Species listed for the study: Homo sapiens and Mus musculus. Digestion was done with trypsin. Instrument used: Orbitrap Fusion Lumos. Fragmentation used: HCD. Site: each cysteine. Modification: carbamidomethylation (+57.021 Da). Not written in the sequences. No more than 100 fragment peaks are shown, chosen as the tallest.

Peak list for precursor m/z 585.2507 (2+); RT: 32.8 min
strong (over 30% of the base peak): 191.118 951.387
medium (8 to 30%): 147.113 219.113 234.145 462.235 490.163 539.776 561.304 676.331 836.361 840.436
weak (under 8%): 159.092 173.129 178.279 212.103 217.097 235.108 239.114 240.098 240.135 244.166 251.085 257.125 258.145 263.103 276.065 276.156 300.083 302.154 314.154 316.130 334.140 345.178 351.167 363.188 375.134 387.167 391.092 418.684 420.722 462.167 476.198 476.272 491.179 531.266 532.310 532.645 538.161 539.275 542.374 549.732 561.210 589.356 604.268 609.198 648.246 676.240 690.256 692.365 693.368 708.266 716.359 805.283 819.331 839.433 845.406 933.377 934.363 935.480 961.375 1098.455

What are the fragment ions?
y1 +K: 147.113
y2 +E: 276.156
y3 +W: 462.235
y4 +V: 561.304
y5 +D: 676.331
y6 +C: 836.361
y6²⁺: 418.684
y7 +D: 951.387
y7²⁺: 476.198
y8 +F: 1098.455
y8²⁺: 549.732
b2 +AF: 219.113
b3 +D: 334.140
b5 +CD: 609.198
b6 +V: 708.266
y2-H2O: 258.145
y6-NH3: 819.331
y7-H2O: 933.377
y7-NH3: 934.363
b3-H2O: 316.130
b6-H2O: 690.256
a2: 191.118
int. FD-CO: 235.108
int. FD: 263.103
int. DC: 276.065
int. CDV: 375.134
int. DCD: 391.092
int. DCDV: 490.163
int. FDCD: 538.161
int. CDVW: 561.210
imm W: 159.092

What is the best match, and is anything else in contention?
* AFDCDVWEK [firm, 99%]

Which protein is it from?
Zinc finger protein 655 (ZNF655, Q8N720, Homo sapiens), residues 463 to 471.